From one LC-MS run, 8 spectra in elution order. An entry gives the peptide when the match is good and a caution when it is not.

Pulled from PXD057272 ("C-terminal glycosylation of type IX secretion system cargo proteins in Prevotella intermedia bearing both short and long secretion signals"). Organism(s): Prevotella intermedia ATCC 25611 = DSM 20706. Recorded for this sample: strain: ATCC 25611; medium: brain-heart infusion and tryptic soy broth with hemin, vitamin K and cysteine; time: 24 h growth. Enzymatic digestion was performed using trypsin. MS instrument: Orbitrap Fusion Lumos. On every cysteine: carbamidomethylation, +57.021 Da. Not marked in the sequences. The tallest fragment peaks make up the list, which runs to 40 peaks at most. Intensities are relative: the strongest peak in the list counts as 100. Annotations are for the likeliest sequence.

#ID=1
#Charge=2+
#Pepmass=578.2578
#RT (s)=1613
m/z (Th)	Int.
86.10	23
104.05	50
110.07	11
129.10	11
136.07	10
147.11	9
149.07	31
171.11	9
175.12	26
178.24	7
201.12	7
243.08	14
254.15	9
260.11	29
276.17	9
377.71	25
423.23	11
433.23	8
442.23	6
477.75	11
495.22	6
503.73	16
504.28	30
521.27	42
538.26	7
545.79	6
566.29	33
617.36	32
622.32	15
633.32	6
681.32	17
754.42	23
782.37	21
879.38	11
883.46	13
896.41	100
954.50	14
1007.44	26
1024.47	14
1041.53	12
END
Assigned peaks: none
Ranked matches: no confident match
Seems to contain ions of: ISAEHLSIER (2+), giving y1 175.12, b2 201.12, y4 504.28, b5 538.26, y5 617.36, y6 754.42, y7 883.46, y8 954.50, y9 1041.53

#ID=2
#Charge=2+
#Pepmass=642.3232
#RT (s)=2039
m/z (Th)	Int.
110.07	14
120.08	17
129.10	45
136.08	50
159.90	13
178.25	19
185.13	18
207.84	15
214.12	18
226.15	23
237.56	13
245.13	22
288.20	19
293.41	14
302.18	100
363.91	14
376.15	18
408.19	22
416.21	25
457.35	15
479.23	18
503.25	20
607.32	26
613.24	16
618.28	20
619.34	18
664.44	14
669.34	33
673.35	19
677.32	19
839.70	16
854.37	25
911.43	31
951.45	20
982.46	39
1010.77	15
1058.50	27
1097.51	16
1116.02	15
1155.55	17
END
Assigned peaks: none
Ranked matches: no reliable match

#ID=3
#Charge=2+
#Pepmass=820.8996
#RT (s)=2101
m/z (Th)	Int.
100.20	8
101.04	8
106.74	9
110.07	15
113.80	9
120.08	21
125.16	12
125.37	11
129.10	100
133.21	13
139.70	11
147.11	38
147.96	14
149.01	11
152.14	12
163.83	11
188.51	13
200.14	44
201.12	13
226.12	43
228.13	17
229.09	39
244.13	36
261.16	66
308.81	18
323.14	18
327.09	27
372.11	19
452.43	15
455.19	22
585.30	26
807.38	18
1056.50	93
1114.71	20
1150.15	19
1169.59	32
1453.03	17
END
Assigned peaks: none
Ranked matches: unidentified

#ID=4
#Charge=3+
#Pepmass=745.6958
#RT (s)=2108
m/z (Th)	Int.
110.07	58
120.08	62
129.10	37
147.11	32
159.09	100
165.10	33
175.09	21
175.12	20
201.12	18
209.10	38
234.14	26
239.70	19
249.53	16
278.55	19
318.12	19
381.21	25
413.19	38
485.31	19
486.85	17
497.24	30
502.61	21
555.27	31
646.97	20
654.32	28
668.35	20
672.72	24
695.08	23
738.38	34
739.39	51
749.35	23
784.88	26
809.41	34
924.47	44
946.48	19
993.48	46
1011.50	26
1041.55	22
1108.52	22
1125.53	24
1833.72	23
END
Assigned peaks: none
Ranked matches: no reliable match

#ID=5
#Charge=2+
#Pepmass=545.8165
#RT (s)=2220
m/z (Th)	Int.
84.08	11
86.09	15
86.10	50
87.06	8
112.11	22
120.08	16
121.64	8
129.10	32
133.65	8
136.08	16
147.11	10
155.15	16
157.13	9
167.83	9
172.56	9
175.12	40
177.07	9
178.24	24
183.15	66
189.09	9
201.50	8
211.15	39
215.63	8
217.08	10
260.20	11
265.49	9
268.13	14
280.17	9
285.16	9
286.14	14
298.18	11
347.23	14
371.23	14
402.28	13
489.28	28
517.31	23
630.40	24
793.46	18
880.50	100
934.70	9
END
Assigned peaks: none
Ranked matches: not identified

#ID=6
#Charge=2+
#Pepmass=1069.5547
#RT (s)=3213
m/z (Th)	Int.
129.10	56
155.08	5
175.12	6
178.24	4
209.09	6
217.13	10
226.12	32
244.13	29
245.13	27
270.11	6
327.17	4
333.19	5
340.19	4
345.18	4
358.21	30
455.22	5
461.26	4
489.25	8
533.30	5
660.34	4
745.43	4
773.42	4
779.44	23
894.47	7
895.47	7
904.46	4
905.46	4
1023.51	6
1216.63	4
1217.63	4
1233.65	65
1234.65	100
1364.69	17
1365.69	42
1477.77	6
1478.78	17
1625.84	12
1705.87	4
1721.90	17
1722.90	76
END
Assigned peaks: none
Ranked matches: unknown
Seems to contain ions of: ATDKPFLMPIEDVFSITGR (2+), giving y1 175.12, y3 333.19, y5 533.30, b6 660.34, b7 773.42, y7 779.44, y8 894.47, b8 904.46, y9 1023.51, y11 1233.65, y12 1364.69, y13 1477.77, y15 1721.90

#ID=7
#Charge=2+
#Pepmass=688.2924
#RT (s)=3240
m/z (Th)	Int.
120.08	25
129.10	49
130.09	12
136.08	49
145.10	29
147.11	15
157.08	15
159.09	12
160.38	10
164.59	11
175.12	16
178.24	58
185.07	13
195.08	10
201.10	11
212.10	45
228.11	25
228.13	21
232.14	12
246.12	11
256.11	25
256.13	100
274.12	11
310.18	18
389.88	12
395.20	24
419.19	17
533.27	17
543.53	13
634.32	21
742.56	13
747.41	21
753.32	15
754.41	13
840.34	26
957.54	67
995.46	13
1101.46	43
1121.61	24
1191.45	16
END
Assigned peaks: none
Ranked matches: none found

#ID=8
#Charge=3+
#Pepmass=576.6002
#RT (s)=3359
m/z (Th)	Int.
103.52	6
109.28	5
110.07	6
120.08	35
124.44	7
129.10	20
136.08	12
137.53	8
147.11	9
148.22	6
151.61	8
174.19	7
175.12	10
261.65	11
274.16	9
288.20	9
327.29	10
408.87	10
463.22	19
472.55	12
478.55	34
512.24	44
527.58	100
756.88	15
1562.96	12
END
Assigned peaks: none
Ranked matches: unidentified